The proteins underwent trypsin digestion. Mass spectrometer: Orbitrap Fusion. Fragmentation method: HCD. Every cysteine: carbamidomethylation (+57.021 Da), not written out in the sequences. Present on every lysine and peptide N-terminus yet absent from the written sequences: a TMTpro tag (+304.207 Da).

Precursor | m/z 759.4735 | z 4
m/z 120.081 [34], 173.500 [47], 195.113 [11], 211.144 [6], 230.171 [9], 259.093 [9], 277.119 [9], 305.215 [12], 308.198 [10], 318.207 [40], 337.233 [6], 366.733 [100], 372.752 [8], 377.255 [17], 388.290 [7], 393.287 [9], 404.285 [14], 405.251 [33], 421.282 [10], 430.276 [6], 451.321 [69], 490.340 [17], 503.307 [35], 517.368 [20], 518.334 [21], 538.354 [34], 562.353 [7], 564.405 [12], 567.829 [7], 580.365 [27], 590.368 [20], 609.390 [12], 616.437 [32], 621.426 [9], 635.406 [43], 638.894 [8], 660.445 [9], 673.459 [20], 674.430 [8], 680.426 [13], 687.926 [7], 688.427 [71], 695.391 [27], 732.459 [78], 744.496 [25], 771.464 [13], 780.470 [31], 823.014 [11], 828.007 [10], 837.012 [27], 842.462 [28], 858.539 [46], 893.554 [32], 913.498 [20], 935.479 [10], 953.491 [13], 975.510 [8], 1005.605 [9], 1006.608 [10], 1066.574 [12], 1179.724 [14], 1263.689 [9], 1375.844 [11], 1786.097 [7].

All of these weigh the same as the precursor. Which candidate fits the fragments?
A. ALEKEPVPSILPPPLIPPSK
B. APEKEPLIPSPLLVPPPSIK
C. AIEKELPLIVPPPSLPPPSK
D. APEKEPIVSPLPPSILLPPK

A = ALEKEPVPSILPPPLIPPSK. b and y ions matched to peaks: 15 for A, 2 for B, 8 for C and 2 for D.

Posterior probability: 0.99
Peak annotations: 195.11 (internal PP), 211.14 (internal LP), 305.22 (intact tag), 308.20 (internal LPP), 318.21 (y3 2+), 366.73 (y4 2+), 405.25 (internal LPPP), 421.28 (internal ILPP), 451.32 (y1), 518.33 (internal PPPLI), 538.35 (y2), 562.35 (internal EK), 590.37 (b5 2+), 635.41 (y3), 638.89 (b6 2+), 688.43 (b7 2+), 732.46 (y4), 771.46 (b9-H2O 2+), 780.47 (b9 2+), 828.01 (b10-H2O 2+), 837.01 (b10 2+), 893.55 (b11 2+), 1179.72 (b5), 1375.84 (b7), 1786.10 (b11)
Probably mixed in: VLVGANFEEVAFDEK, 3+, precursor 759.09. Ions: 517.37 (b2), 580.37 (y2), 616.44 (b3), 673.46 (b4), 695.39 (y3), 744.50 (b5), 842.46 (y4), 858.54 (b6), 913.50 (y5), 1005.61 (b7), 1263.69 (b9)